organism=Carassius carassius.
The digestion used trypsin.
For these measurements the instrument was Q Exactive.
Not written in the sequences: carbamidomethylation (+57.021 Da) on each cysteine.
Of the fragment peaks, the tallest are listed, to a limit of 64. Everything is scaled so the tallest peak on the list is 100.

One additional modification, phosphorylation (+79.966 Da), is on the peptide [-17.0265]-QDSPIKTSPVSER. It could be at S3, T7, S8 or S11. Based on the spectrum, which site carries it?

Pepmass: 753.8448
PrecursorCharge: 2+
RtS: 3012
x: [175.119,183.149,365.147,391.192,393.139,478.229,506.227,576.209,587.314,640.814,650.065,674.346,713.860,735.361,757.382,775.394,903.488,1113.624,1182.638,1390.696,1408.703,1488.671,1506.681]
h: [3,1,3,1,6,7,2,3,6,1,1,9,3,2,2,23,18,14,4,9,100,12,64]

Evidence: y7 at 775.394, y8 at 903.488 and y10 at 1113.624. Fits S3. Does not fit T7. Judged by y7 at 775.394, y8 at 903.488 and y10 at 1113.624, the fit is to S3 and not to S8. The assignment to S3 agrees with y7 at 775.394, y8 at 903.488 and y10 at 1113.624, while the assignment to S11 does not. Site = S3; peptide = [-17.0265]-QDS[+79.9663]PIKTSPVSER.

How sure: confident
Fragment annotation:
m/z 175.119: y1
m/z 391.192: y3
m/z 393.139: b4-H3PO4
m/z 506.227: b5-H3PO4
m/z 587.314: y5
m/z 640.814: y11++
m/z 674.346: y6
m/z 735.361: b7-H3PO4
m/z 757.382: y7-H2O
m/z 775.394: y7
m/z 903.488: y8
m/z 1113.624: y10
m/z 1182.638: y11-H3PO4
m/z 1506.681: precursor